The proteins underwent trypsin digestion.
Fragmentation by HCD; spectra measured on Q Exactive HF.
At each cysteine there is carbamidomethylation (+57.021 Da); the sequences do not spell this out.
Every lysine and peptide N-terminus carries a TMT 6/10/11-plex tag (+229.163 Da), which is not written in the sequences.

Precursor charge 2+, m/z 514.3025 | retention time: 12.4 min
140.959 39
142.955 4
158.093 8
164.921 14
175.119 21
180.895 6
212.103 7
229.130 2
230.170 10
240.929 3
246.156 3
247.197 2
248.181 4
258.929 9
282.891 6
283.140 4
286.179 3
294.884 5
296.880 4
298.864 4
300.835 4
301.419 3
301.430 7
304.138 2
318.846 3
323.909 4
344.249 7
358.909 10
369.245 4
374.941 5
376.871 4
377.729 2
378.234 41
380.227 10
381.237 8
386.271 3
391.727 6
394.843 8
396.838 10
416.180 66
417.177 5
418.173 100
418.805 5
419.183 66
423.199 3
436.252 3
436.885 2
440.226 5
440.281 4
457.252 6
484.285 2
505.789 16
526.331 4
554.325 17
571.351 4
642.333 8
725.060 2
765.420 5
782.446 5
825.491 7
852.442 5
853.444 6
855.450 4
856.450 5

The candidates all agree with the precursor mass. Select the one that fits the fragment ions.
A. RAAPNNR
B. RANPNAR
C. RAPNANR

RANPNAR, candidate B.

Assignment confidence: 85%
Matched peaks:
  175.119 y1
  246.156 y2
  457.252 y4
  229.130 y4 2+
  642.333 y6
  386.271 b1
  571.351 b3
  782.446 b5
  391.727 b5 2+
  158.093 y1-NH3
  440.226 y4-NH3
  440.281 b2-NH3
  554.325 b3-NH3
  765.420 b5-NH3
  505.789 p-NH3 2+
  230.170 tag ion